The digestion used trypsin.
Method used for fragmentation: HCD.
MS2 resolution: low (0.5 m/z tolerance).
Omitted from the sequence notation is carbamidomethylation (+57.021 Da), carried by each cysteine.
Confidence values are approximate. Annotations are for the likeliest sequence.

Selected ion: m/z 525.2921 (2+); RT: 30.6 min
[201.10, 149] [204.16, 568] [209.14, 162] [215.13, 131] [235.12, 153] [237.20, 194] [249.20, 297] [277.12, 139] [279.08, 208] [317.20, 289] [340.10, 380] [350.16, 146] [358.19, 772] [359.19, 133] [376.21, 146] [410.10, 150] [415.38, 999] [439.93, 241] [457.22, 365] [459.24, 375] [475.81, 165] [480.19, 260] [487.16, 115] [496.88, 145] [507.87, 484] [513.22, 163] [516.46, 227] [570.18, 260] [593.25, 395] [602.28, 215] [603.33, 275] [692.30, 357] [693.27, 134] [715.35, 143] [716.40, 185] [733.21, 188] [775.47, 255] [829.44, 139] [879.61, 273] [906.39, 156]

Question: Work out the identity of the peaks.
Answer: y2 (204.16) | y3 (317.20) | y4 (480.19) | y5 (593.25) | y6 (692.30) | y7 (829.44) | y7++ (415.38) | y8++ (496.88) | b3 (358.19) | b4 (457.22) | b5 (570.18) | b6 (733.21) | b3-H2O (340.10) | b6-H2O (715.35) | precursor-H2O++ (516.46) | b3 isotope (359.19) | y6 isotope (693.27)

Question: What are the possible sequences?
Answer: GYHVIYIGK
Reliability: 99%

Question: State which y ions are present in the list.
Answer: y2, y3, y4, y5, y6, y7 and y8.

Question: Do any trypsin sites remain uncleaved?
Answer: None present.